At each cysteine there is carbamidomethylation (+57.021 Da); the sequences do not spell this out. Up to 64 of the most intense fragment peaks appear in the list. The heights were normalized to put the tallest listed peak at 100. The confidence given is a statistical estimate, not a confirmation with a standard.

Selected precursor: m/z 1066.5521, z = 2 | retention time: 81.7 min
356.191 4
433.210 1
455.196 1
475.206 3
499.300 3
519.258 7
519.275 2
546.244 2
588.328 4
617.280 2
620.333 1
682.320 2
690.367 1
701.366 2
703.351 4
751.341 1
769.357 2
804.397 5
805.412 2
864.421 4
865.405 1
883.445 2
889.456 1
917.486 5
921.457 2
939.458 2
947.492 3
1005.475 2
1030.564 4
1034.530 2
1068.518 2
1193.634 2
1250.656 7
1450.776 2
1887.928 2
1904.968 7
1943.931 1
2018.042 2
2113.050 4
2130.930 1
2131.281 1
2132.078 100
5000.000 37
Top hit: NIQYYSLGYLLTDHYLR (confident)
Chemical formula: C100H146N24O28 | Calculated monoisotopic mass: 2131.0738 Da | Precursor mass error: +7.4 ppm | Backbone bonds with an ion: 13 of 16 | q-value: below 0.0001 | Neutral mass: 2131.090 Da | Order taken from the database: H14-R17
Labelled peaks:
  588.33 y4
  703.35 y5
  804.40 y6
  917.49 y7
  1030.56 y8
  1193.63 y9
  1250.66 y10
  1450.78 y12
  1904.97 y15
  2018.04 y16
  356.19 b3
  519.26 b4
  682.32 b5
  769.36 b6
  939.46 b8
  1887.93 y15-17
  751.34 b6-18
  864.42 b7-18
  865.41 b7-17
  921.46 b8-18
  2132.08 prec
  455.20 int QYY

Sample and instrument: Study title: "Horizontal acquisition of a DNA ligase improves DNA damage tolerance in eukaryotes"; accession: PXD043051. The biological material was derived from Adineta vaga. Sample conditions: material: whole animal soluble protein extract. The protein sample was treated with trypsin for digestion. Acquisition was done on timsTOF Pro.